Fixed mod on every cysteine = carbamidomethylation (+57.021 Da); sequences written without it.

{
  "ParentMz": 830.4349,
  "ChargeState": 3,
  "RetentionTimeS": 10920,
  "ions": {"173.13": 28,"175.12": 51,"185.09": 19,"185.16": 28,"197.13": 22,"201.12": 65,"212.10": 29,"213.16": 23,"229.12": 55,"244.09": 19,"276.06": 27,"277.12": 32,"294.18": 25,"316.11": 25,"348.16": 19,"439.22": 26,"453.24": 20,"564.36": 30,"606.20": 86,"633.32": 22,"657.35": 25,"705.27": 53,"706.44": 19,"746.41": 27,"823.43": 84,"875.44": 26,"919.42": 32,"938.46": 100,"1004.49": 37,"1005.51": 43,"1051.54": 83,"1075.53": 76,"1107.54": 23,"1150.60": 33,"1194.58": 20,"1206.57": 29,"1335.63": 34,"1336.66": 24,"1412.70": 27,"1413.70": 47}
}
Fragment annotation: 175.12 -> y(1) | 564.36 -> y(4) | 823.43 -> y(7) | 938.46 -> y(8) | 1051.54 -> y(9) | 1150.60 -> y(10) | 212.10 -> b(3)-H2O | 453.24 -> int. PAVNA
Candidate: ASAVALMDQPAVNAVIDGSDIIYR (strong, 90%)
Formula: C108H177N29O36S
Monoisotopic mass: 2488.2632 Da
Error: +7.9 ppm
Share of listed intensity explained: 29%
Protein: Dihydrolipoyllysine-residue succinyltransferase component of 2-oxoglutarate dehydrogenase complex, mitochondrial (A0A3Q0KJW2)
Residues: 260-283
Order not fixed by the main ion series: A1-A14, G18-D20, I21-Y23

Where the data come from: The sample was obtained from Schistosoma mansoni. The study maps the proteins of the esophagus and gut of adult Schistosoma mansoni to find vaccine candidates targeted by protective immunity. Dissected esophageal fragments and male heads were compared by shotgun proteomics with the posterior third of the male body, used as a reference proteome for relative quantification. Sample conditions: material: male posterior third (back end); time: adult, 45 days after mouse infection; sex: male. The proteins were cleaved with trypsin.